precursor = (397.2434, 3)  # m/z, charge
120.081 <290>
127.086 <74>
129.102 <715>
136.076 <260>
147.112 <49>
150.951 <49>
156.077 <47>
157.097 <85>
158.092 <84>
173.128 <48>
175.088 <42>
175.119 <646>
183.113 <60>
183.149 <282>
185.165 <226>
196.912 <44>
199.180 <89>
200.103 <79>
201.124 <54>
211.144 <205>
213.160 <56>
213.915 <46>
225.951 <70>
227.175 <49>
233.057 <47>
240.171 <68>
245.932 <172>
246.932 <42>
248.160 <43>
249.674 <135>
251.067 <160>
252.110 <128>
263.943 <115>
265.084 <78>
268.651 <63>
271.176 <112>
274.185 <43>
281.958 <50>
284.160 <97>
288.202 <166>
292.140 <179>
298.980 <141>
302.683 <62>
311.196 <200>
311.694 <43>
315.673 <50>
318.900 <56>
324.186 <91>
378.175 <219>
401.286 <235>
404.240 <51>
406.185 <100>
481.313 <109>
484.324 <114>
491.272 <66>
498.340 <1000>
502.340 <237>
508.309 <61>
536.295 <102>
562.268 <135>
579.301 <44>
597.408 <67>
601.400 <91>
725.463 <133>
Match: GVK[Carbamyl]HNIPLLR (75%) / [Carbamyl]-GVKHNIPLLR (10%)
Positional isomers that this scan does not fully resolve.
From protein: Propionyl-CoA carboxylase alpha chain, mitochondrial (PTSG_01139, F2U0X4) | Protein's organism: Salpingoeca rosetta | Neutral mass: 1188.708 Da
Annotation (first sequence): a2 129.102, b2 157.097, y1-NH3 158.092, y1 175.119, internal IP-CO 183.149, internal LL-CO 199.180, internal IP 211.144, internal LL 227.175, y4 2+ 249.674, internal HN 252.110, y2-NH3 271.176, y2 288.202, y3 401.286, y4-NH3 481.313, y4 498.340, b9 2+ 508.309, internal K[Carbamyl]HNI 536.295, b5-NH3 562.268, b5 579.301, y6 725.463

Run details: The study examines the function and protein binding partners of the bacterial sulfonolipid IOR-1A, an inhibitor of rosette formation in the choanoflagellate Salpingoeca rosetta. Synthetic photoaffinity IOR probes were applied to live cells or lysates of S. rosetta and of the bacteria Algoriphagus machipongonensis and Echinicola pacifica. After UV crosslinking, probe-bound proteins were enriched and identified by chemical proteomics. Enzymatic digestion was performed using trypsin.